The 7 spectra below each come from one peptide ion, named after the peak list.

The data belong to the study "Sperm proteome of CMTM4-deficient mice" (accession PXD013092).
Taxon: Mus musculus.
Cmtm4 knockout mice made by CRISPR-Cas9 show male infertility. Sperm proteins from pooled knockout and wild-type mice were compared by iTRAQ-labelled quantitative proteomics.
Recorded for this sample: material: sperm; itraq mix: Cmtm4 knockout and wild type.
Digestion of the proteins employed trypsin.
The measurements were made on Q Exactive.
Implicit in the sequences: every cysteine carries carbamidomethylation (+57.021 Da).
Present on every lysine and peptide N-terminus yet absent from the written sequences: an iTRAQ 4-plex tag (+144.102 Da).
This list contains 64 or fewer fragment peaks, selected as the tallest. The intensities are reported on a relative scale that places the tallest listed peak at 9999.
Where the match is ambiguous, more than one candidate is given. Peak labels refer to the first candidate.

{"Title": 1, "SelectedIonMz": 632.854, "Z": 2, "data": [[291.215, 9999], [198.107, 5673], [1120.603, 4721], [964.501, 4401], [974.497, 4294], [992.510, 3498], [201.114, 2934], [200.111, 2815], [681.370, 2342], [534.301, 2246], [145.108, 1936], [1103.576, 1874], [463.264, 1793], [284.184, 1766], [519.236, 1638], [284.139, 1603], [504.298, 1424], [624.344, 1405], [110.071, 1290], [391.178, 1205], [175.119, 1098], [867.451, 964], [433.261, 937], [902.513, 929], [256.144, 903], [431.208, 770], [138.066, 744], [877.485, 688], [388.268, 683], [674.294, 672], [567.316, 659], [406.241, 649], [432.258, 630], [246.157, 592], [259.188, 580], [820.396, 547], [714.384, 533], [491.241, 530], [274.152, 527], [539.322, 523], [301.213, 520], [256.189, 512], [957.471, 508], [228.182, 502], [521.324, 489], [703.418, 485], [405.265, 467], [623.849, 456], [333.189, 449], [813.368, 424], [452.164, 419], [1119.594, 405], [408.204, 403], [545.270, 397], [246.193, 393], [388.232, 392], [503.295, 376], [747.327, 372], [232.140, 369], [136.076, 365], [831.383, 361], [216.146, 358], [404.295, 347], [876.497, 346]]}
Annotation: 291.215 is y_1; 964.501 is y_7; 974.497 is b_7; 681.370 is y_5; 534.301 is y_4; 145.108 is intact tag; 463.264 is y_3; 624.344 is p-NH3++; 867.451 is y_6; 431.208 is int(PWF); 674.294 is int(PWFAGD); 567.316 is b_3-NH3; 406.241 is y_2; 714.384 is b_4-NH3; 301.213 is b_1; 957.471 is b_7-NH3; 623.849 is p-H2O++; 388.232 is y_2-H2O
Candidate peptides: {"RPWFAGDK": "confident, 99%"}
Modified residues: only the fixed ones
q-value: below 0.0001
Precursor neutral mass: 1263.693 Da

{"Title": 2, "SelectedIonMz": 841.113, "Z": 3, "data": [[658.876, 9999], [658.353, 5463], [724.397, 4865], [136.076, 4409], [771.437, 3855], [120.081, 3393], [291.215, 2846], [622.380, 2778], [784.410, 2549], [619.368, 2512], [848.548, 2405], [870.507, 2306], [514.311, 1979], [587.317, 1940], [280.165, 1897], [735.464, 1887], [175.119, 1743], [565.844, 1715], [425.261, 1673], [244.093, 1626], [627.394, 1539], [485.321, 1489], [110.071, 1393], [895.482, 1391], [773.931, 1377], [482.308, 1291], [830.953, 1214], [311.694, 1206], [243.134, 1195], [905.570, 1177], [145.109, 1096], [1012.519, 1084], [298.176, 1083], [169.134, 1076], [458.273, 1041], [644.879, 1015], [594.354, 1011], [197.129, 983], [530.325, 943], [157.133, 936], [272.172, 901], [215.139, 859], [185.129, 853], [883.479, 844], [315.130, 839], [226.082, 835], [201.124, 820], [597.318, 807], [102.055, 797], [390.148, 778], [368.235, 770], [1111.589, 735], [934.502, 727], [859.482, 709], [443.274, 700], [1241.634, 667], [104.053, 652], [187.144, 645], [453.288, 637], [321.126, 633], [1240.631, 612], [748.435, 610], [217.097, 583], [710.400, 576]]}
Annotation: 136.076 is imm(Y); 120.081 is imm(F); 291.215 is y_1; 514.311 is b_4; 425.261 is b_3-H2O; 627.394 is b_5; 145.109 is intact tag; 859.482 is b_7-H2O; 443.274 is b_3; 748.435 is y_5
Candidate peptides: {"NLAALYSIGDTYTVFQTLDK": "fairly confident, 90%"}
Modified residues: only the fixed ones
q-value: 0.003
Protein: HEAT repeat-containing protein 5B (Heatr5b, Q8C547)
Precursor neutral mass: 2520.317 Da

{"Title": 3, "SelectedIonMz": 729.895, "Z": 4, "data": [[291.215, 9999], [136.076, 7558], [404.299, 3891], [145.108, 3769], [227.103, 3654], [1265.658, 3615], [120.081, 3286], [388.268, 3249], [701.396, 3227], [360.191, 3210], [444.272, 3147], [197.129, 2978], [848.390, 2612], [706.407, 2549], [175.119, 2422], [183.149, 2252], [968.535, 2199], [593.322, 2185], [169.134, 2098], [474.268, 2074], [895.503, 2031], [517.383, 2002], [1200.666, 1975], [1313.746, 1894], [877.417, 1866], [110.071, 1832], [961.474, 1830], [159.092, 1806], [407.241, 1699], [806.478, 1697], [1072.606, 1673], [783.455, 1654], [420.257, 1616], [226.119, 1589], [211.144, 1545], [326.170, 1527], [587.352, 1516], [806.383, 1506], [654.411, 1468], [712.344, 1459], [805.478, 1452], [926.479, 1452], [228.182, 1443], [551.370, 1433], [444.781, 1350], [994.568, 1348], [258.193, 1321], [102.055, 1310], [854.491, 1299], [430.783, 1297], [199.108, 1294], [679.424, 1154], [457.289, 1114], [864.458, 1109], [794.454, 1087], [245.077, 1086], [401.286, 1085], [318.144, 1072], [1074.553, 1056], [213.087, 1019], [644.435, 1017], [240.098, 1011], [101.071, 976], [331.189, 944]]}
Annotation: 136.076 is imm(Y); 145.108 is intact tag; 1265.658 is y_12; 701.396 is b_5; 175.119 is y_1; 474.268 is b_3; 110.071 is imm(H); 587.352 is b_4; 712.344 is y_7; 926.479 is y_9; 102.055 is imm(E); 864.458 is b_6; 101.071 is imm(Q)
Candidate peptides: {"TEVLNYTTIPVYLPEITIGAHQGSR": "fairly confident, 90%"}
Modified residues: only the fixed ones
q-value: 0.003
Protein: NADH dehydrogenase [ubiquinone] 1 alpha subcomplex subunit 10, mitochondrial (Ndufa10, Q99LC3)
Precursor neutral mass: 2915.551 Da

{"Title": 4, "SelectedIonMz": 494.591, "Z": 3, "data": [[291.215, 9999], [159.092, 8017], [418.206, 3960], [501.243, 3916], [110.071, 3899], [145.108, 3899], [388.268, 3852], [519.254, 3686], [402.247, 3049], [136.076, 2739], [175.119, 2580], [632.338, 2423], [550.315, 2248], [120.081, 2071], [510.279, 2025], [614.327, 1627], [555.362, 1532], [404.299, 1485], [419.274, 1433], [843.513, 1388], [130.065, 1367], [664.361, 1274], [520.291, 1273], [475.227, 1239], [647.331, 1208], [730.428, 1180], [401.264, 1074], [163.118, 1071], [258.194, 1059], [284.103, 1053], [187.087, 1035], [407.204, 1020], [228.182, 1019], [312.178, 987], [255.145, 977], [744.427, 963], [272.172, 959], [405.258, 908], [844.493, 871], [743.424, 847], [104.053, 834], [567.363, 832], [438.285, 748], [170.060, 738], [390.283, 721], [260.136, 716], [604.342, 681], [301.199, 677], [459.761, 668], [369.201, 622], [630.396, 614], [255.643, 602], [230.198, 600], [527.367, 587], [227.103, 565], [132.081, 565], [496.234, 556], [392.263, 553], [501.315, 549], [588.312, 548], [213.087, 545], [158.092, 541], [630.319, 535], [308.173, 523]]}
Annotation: 291.215 is y_1; 159.092 is imm(W); 418.206 is b_3; 501.243 is b_4-H2O; 145.108 is intact tag; 519.254 is b_4; 402.247 is y_2-NH3; 632.338 is b_5; 550.315 is y_3; 614.327 is b_5-H2O; 419.274 is y_2; 664.361 is y_4; 647.331 is y_4-NH3; 401.264 is y_2-H2O; 104.053 is imm(M); 604.342 is a_5
Candidate peptides: {"SADTLWNMQK": "confident, 99%"}
Modified residues: only the fixed ones
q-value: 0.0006
Protein: L-lactate dehydrogenase C chain (Ldhc, P00342)
Precursor neutral mass: 1480.751 Da

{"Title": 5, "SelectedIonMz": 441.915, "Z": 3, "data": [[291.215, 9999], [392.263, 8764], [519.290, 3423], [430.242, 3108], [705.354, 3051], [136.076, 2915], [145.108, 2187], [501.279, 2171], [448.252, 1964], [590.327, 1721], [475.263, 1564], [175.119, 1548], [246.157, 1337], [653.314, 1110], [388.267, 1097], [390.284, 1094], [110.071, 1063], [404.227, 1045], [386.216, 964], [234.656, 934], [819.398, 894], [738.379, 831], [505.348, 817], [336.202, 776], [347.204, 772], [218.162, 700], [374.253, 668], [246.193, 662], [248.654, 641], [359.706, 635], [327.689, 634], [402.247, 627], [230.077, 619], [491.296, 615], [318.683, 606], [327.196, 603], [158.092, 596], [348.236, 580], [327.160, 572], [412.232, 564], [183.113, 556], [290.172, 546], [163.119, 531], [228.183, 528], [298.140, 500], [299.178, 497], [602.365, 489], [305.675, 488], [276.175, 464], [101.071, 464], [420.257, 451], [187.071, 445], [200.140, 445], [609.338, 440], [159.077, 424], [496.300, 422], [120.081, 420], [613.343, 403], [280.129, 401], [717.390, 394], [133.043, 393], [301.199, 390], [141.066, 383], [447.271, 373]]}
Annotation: 291.215 is y_1; 392.263 is y_2; 519.290 is b_4; 430.242 is b_3-H2O; 705.354 is b_6; 145.108 is intact tag; 501.279 is b_4-H2O; 448.252 is b_3; 590.327 is b_5; 246.157 is b_1; 819.398 is b_7; 505.348 is y_3; 347.204 is b_2; 218.162 is a_1; 374.253 is y_2-H2O; 230.077 is int(DN); 491.296 is a_4; 602.365 is y_4-NH3; 420.257 is a_3; 187.071 is int(AD); 159.077 is int(AD-CO); 717.390 is y_5-NH3
Candidate peptides: {"TTTAADNLTK": "confident, 99%"}
Modified residues: only the fixed ones
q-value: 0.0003
Protein: Protein Flattop (Cfap126, Q6P8X9)
Precursor neutral mass: 1322.723 Da

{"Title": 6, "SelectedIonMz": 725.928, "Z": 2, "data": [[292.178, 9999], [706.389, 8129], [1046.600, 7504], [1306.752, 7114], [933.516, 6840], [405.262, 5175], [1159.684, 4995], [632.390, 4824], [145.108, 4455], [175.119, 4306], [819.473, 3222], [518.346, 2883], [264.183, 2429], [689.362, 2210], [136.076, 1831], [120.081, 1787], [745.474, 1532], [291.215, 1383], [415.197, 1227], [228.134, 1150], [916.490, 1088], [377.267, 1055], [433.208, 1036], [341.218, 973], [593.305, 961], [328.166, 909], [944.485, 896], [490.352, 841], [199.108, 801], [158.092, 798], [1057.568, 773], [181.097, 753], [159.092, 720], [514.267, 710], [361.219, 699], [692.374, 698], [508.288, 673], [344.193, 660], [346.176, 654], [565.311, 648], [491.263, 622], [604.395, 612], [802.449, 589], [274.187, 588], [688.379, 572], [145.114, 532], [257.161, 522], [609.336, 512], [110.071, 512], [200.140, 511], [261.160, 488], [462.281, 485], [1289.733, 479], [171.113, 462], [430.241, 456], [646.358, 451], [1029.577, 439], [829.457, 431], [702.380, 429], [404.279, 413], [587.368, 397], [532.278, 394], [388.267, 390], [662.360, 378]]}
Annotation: 292.178 is b_1; 706.389 is y_6; 1046.600 is y_9; 933.516 is y_8; 405.262 is b_2; 1159.684 is y_10; 632.390 is b_4; 145.108 is intact tag; 175.119 is y_1; 819.473 is y_7; 518.346 is b_3; 264.183 is a_1; 689.362 is y_6-NH3; 120.081 is imm(F); 745.474 is b_5; 228.134 is int(LN); 916.490 is y_8-NH3; 377.267 is a_2; 433.208 is int(PTFS); 341.218 is int(ILN); 328.166 is int(PTF-H2O); 490.352 is a_3; 199.108 is int(PT); 158.092 is y_1-NH3; 181.097 is int(PT-H2O); 361.219 is y_3; 508.288 is y_4; 344.193 is y_3-NH3; 346.176 is int(PTF); 491.263 is y_4-NH3; 604.395 is a_4; 802.449 is y_7-NH3; 274.187 is y_2; 688.379 is y_6-H2O; 257.161 is y_2-NH3; 609.336 is y_5; 200.140 is int(LN-CO); 171.113 is int(PT-CO); 1029.577 is y_9-NH3; 532.278 is int(PTFSV)
Candidate peptides: {"FILNLPTFSVR": "confident, 99%"}
Modified residues: only the fixed ones
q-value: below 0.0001
Protein: Proteasome subunit beta type-2 (Psmb2, Q9R1P3)
Precursor neutral mass: 1449.841 Da

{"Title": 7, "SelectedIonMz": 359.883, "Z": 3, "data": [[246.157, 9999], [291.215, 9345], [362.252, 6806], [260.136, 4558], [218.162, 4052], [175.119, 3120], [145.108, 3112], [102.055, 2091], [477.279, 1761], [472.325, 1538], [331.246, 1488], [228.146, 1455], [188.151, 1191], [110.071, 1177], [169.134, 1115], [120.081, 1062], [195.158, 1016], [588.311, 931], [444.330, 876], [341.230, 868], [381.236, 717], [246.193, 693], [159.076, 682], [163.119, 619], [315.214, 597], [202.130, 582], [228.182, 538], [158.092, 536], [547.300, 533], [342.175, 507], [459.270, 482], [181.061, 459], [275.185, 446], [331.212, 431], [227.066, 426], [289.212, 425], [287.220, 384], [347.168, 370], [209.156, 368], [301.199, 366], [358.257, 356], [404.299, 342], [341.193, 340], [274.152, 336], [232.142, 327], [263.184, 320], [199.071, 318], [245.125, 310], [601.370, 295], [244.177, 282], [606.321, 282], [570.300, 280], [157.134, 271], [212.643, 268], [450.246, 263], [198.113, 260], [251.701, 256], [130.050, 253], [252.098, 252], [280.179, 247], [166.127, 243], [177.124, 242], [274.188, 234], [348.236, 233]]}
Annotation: 246.157 is b_1; 291.215 is y_1; 362.252 is y_2; 218.162 is a_1; 145.108 is intact tag; 102.055 is imm(E); 477.279 is y_3; 472.325 is b_3; 331.246 is a_2; 588.311 is y_4-H2O; 444.330 is a_3; 341.230 is b_2-H2O; 459.270 is y_3-H2O; 601.370 is b_4; 606.321 is y_4; 274.188 is y_1-NH3
Candidate peptides: {"TIIEDAK": "confident, 98%"}
Modified residues: only the fixed ones
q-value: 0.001
Protein: MICOS complex subunit Mic60 (Immt, Q8CAQ8)
Precursor neutral mass: 1076.627 Da